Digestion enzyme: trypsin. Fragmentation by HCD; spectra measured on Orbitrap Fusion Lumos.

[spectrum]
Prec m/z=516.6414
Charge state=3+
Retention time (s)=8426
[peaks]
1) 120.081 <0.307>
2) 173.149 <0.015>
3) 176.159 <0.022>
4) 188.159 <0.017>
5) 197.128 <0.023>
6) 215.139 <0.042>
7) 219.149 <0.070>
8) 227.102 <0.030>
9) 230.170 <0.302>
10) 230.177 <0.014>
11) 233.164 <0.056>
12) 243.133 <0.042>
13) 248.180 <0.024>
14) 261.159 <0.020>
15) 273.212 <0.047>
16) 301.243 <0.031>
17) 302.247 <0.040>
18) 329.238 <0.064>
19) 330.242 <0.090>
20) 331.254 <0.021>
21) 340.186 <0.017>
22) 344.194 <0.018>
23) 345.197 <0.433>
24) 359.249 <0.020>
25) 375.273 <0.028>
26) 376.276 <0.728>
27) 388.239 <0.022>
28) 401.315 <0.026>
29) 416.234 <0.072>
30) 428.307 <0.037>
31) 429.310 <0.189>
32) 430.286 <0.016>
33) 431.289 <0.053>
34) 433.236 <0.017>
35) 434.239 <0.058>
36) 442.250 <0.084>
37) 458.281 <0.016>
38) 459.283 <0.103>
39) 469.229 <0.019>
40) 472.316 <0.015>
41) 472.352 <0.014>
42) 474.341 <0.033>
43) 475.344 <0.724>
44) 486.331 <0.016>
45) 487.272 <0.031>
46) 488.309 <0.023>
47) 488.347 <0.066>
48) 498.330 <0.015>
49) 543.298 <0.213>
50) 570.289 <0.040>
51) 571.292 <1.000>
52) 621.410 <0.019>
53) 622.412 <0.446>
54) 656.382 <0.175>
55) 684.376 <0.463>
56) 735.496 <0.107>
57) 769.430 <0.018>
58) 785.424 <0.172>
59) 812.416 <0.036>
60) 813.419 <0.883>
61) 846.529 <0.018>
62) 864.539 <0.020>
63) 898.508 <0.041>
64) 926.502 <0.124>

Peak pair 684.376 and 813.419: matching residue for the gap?
A gap of 129.043 fits glutamate (E), residue mass 129.043.

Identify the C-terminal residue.
Lysine, K.

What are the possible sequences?
(+229.16)-DPEIELFVK(+229.16)
Confidence in the match: 0.99
Competing matches: n/a

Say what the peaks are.
376.276: y1 +K(+229.16), 475.344: y2 +V, 622.412: y3 +F, 735.496: y4 +L, 864.539: y5 +E, 345.197: b1 +(+229.16)-D, 442.250: b2 +P, 571.292: b3 +E, 684.376: b4 +I, 813.419: b5 +E, 926.502: b6 +L, 359.249: y1-NH3, 846.529: y5-H2O, 543.298: a3, 656.382: a4, 785.424: a5, 898.508: a6, 215.139: int(EI-CO), 227.102: int(PE), 233.164: int(LF-CO), 243.133: int(EI), 261.159: int(LF), 340.186: int(PEI), 469.229: int(PEIE), 120.081: immonium F, 230.170: intact tag

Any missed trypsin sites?
Missed sites: 0.

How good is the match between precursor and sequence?
The m/z should be 516.6410 in theory, so the error is +0.7 ppm.